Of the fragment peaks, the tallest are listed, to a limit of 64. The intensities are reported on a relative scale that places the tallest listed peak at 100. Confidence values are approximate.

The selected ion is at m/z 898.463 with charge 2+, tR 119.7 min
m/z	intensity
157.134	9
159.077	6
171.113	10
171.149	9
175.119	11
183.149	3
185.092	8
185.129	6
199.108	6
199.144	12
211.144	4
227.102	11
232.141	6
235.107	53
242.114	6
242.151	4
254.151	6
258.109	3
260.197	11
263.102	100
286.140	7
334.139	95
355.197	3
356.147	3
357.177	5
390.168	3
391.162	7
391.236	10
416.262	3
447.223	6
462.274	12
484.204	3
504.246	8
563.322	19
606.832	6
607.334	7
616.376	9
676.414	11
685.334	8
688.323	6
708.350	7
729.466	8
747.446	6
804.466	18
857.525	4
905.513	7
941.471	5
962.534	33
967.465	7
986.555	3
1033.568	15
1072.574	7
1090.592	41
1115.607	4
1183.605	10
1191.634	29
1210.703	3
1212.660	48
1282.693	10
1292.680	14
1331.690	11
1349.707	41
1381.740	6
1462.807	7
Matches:
  DFALGTTGAGTGALTAMLK (confidence 0.99)
Elemental formula: C78H130N20O26S; Matched intensity: 68%; Cleavages seen: 15 of 18; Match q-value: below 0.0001; From protein: Peptidase, T4 family (SPO0129, Q5LWS1); Location: 141-159; Observed mass: 1794.911 Da; Stretches of unproven order: D1-F2, A13-L14, L18-K19
Fragment assignments: 263.102 b2 | 334.139 b3 | 235.107 a2 | 1349.707 y15 | 1090.592 y12 | 962.534 y10 | 1191.634 y13 | 563.322 y5 | 804.466 y8 | 1033.568 y11 | 1292.680 y14 | 462.274 y4 | 260.197 y2 | 1331.690 y15-18 | 391.236 y3 | 171.113 LG internal | 157.134 AL-28 internal | 504.246 b5 | 1462.807 y16 | 1072.574 y12-18 | 905.513 y9 | 447.223 b4 | 185.129 AL internal | 159.077 GT internal | 688.323 b7-18 | 747.446 y7 | 242.151 ALG internal

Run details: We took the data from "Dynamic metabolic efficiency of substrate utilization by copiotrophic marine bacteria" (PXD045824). The study's record names Alteromonas macleodii and Ruegeria pomeroyi DSS-3. Sample details: strain: DSS-3; material: cells; medium: acetate. The protease used was trypsin. These spectra were measured on Orbitrap Fusion.